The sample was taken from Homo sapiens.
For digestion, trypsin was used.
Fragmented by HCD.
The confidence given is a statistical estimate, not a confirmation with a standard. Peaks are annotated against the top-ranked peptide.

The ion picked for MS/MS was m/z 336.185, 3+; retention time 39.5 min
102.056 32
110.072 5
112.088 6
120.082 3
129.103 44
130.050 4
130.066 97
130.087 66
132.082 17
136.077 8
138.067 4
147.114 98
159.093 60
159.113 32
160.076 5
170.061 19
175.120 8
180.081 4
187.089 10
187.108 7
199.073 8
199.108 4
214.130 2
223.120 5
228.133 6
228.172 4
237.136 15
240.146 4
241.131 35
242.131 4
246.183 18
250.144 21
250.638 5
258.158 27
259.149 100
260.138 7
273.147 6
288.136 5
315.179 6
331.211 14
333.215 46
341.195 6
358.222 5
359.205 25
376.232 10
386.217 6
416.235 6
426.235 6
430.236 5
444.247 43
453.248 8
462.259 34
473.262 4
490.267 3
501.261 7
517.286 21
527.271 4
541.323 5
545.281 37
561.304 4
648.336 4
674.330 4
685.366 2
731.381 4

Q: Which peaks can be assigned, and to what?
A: 102.06 is immonium E | 112.09 is immonium R-NH3 | 129.10 is y1-H2O | 130.09 is y1-NH3 | 147.11 is y1 | 159.09 is immonium W | 159.11 is internal SV-CO | 187.11 is internal SV | 223.12 is y4-NH3++ | 228.17 is y2-H2O | 240.15 is b2-H2O | 241.13 is b2-NH3 | 246.18 is y2 | 258.16 is b2 | 273.15 is b4++ | 288.14 is internal TW | 331.21 is a3 | 333.22 is y3 | 341.20 is b3-H2O | 359.21 is b3 | 444.25 is y4-H2O | 453.25 is y7++ | 462.26 is y4 | 527.27 is b4-H2O | 545.28 is b4 | 648.34 is y5 | 674.33 is b5 | 731.38 is y6-H2O

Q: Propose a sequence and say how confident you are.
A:
1) TRTWESVK [almost certain]

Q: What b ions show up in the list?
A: b2, b3, b4 and b5.

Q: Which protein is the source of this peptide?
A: ADP-sugar pyrophosphatase (NUDT5, Q9UKK9), residues 43 to 50.

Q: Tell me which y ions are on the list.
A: y1, y2, y3, y4, y5 and y7.

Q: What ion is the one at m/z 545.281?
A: m/z 545.281 is identified as b4, representing the first 4 residues (TRTW), charge 1+.